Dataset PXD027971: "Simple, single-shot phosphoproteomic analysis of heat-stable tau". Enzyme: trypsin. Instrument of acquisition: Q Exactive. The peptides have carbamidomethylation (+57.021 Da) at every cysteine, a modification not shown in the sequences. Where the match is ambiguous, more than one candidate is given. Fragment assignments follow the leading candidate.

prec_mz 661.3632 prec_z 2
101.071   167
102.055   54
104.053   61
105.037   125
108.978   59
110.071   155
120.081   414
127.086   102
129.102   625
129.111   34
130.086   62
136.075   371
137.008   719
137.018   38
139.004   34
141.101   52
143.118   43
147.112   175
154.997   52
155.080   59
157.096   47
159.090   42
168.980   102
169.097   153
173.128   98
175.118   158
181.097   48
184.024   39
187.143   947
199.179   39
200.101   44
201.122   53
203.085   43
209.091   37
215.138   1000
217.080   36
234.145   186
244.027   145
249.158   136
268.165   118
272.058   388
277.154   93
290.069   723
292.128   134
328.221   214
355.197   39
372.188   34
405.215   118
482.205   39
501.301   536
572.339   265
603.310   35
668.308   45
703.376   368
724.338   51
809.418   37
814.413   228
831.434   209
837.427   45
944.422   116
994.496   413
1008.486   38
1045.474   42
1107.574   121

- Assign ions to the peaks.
  147.112 = y1, 234.145 = y2, 501.301 = y5, 572.339 = y6, 703.376 = y7, 831.434 = y8, 994.496 = y9, 1107.574 = y10, 215.138 = b2, 328.221 = b3, 129.102 = y1-H2O, 130.086 = y1-NH3, 814.413 = y8-NH3, 187.143 = a2, 141.101 = internal AP-CO, 169.097 = internal AP, 203.085 = internal MA, 249.158 = internal IY-CO, 268.165 = internal PAV, 277.154 = internal IY, 292.128 = internal YQ, 355.197 = internal PAVS, 101.071 = Imm-Q, 104.053 = Imm-M, 136.075 = Imm-Y

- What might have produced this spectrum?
  TLIYQMAPAVSK
Match probability: 0.99